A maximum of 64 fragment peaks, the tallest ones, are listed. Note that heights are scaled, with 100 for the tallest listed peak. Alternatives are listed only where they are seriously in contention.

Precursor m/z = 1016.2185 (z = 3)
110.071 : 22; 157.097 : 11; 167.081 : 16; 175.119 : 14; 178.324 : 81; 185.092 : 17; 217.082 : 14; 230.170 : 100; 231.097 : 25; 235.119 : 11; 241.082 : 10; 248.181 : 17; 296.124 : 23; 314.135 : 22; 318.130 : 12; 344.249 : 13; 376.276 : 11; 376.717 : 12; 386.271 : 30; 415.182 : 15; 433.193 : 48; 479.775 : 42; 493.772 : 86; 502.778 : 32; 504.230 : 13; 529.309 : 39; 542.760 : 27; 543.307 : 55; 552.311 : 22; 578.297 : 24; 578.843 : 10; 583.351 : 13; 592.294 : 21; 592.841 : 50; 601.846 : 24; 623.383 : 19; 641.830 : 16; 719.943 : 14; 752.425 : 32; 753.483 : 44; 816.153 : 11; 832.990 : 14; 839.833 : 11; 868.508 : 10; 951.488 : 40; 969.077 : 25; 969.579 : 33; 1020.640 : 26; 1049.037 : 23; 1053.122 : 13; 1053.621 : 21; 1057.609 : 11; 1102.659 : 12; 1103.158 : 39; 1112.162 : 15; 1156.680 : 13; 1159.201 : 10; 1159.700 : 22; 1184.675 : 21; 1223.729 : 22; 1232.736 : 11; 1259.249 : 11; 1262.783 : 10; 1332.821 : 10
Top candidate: (tmt)-RPAS(ph)EPHVVPQAVK(tmt)PAVIQAPSET
Posterior probability: 99%
Modified residues: a TMT 6/10/11-plex tag on the N-terminus, phosphorylation on S4 and a TMT 6/10/11-plex tag on K14
Share of listed intensity explained: 54%
Observed mass: 3045.634 Da
Stretches of unproven order: P2-H7, P10-Q19, P21-T24
Marked peaks:
  110.071 Imm-H
  230.170 cleaved tag
  231.097 y2-18
  296.124 internal PSE-18
  314.135 internal PSE
  318.130 y3-18
  376.717 b5-98^2
  386.271 b1
  415.182 y4-18
  433.193 y4
  493.772 b7-98^2
  504.230 y5
  542.760 b7^2
  543.307 b8-98^2
  592.294 b8^2
  592.841 b9-98^2
  623.383 b4-98
  641.830 b9^2
  752.425 b5-98
  753.483 internal PQAVK(tmt)
  969.077 b14-98^2
  969.579 b14-98^2+i
  1053.122 b16-98^2
  1053.621 b16-98^2+i
  1102.659 b17-98^2
  1159.201 b18-98^2
  1159.700 b18-98^2+i
  1184.675 b9-98

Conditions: This one is from Mus musculus. The sample: strain: C57BL/6J; material: quadriceps muscle; extract: TiO2 phosphopeptide enrichment (acetyl-lysine flow-through); sex: male; mixed groups: young, aged, aged + Corylin, pooled reference. Cleaved with trypsin. What were the spectra measured on? Orbitrap Fusion Lumos.